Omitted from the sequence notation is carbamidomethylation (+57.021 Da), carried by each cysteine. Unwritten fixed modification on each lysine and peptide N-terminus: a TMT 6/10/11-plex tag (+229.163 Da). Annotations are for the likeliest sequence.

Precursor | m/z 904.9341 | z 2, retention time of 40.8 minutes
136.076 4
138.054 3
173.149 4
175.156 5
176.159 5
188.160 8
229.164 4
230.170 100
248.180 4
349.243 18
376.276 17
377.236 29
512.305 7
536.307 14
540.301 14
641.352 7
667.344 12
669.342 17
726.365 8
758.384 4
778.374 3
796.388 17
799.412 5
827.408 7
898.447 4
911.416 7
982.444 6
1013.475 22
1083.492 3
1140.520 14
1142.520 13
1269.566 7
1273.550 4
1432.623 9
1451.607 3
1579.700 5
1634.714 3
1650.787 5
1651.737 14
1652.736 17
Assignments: cleaved tag at 230.170; b1 at 377.236; b7 at 1013.475; a1 at 349.243; b3 at 669.342; y4 at 796.388; y1 at 376.276; b2 at 540.301; y2 at 536.307; y8 at 1140.520; b8 at 1142.520; y3 at 667.344; y10 at 1432.623; b4 at 726.365; b5 at 827.408; y5 at 911.416; a3 at 641.352; y9 at 1269.566; a2 at 512.305; y6 at 982.444; a5 at 799.412; imm(Y) at 136.076; b6 at 898.447; b9 at 1273.550; y7 at 1083.492; y4-H2O at 778.374
Proposed sequence: FYEGTADEMCK
How sure: confident, 99%
Chemical formula: C73[13C]8H123N15[15N]2O25S2 | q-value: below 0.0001 | Organism: Homo sapiens | Order taken from the database: none

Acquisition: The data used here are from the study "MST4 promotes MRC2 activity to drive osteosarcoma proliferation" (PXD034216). Species of origin: Homo sapiens. Experimental condition: strain: SaOS-2; material: osteosarcoma cells; tmt mix: MST4 overexpression and empty vector control, three replicates each. Enzyme used for proteolysis: trypsin. The instrument in this experiment was Orbitrap Fusion; ions were fragmented by HCD.